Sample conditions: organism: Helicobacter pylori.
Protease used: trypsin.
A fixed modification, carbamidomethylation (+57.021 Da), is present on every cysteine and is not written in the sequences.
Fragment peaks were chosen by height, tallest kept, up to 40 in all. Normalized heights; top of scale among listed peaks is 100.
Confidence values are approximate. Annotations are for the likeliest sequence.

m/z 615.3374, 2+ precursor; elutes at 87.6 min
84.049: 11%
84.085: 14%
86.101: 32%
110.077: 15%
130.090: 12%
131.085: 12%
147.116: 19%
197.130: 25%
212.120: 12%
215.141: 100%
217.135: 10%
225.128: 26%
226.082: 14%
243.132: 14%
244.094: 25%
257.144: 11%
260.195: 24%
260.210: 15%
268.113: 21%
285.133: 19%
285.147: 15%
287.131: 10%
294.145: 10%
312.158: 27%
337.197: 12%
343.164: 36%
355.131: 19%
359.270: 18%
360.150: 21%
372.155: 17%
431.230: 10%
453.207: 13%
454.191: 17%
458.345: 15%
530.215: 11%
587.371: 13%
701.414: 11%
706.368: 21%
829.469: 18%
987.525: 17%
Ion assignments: 243.132 b2, 260.195 y2, 287.131 internal SAQ, 587.371 y5, 701.414 y6, 829.469 y7
Proposed sequence: ELSAQNEVVLK
How sure: confident
Other possibilities: none in contention
Explained intensity: 12%; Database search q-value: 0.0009; Protein: Adenylate kinase (adk, A0AAE7P6R2); Protein positions: 102-112; Taxon: Helicobacter pylori; Precursor neutral mass: 1228.660 Da